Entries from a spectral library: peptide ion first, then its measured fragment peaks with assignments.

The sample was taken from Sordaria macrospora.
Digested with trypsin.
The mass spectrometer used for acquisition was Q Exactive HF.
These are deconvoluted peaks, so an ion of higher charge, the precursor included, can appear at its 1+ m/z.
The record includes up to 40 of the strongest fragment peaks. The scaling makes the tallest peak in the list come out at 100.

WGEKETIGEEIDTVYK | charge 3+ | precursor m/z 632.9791
	132.081:9%
	136.076:32% <imm. Y>
	147.113:16% <y1>
	159.076:9% <internal-GE-CO>
	159.092:35% <imm. W>
	170.060:13%
	173.128:8% <internal-TV-CO>
	175.119:15%
	187.071:16% <internal-GE>
	187.144:94% <internal-TI-CO>
	197.128:9% <internal-TI-H2O>
	201.124:11% <internal-TV>
	215.139:33% <internal-TI>
	310.176:34% <y2>
	326.170:10%
	508.286:7%
	510.293:20% <y4>
	575.277:9%
	579.327:20%
	613.260:11% <b5-NH3>
	625.321:45% <y5>
	688.367:10%
	696.302:13%
	713.322:7% <b6-H2O>
	714.312:24% <b6-NH3>
	731.335:18% <b6>
	738.402:31% <y6>
	749.427:26%
	844.404:9%
	849.428:11% <y7-H2O>
	851.429:15%
	864.445:9%
	867.445:31% <y7>
	922.458:9%
	979.485:29%
	996.486:9% <y8>
	1004.515:20%
	1050.523:100%
	1053.513:49% <y9>
	1058.536:14%
Est. probability: 99%